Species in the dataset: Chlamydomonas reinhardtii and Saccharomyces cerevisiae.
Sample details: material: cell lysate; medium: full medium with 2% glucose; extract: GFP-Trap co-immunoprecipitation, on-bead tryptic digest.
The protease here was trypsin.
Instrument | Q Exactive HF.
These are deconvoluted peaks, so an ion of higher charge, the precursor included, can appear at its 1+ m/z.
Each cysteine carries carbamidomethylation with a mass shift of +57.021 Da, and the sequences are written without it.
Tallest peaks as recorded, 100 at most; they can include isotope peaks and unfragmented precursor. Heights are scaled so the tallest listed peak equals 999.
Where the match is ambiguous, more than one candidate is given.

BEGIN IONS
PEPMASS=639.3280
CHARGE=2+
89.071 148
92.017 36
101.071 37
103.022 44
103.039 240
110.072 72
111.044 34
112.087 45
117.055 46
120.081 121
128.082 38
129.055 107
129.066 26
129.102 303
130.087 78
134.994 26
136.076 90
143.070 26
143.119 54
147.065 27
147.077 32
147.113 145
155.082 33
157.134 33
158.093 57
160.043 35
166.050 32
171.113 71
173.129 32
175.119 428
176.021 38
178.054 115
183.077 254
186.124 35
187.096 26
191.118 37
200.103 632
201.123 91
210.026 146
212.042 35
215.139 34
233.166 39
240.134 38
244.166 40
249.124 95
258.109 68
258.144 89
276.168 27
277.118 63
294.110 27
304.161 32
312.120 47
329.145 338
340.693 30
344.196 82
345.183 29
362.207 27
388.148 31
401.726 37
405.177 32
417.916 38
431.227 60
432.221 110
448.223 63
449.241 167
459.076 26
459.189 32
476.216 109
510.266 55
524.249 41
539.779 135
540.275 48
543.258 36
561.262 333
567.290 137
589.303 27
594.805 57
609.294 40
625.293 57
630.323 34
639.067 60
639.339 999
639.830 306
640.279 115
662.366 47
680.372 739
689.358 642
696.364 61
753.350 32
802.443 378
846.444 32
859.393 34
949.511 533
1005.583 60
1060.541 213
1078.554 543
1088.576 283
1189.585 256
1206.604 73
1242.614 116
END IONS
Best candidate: AQEFIKEQER
Reliability: 99%
Modifications: none
Precursor error: +0.2 ppm
Share of listed intensity explained: 49%
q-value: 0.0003
Observed mass: 1276.641 Da
Assigned peaks:
immonium Q 101.07
immonium R-NH3 112.09
immonium F 120.08
y1-NH3 158.09
y1 175.12
b2-NH3 183.08
b2 200.10
int. KE-H2O 240.13
int. EF-CO 249.12
int. QE 258.11
int. KE 258.14
int. EF 277.12
y2 304.16
b3-NH3 312.12
b3 329.15
y5++ 345.18
y6++ 401.73
int. QEF 405.18
y3 432.22
a4 448.22
b4-NH3 459.19
b4 476.22
y8++ 539.78
y4-H2O 543.26
y4 561.26
b5 589.30
y9-H2O++ 594.81
parent-H2O++ 630.32
y5 689.36
y6 802.44
b7 846.44
y7 949.51
y8-H2O 1060.54
y8 1078.55
y9-NH3 1189.59
y9 1206.60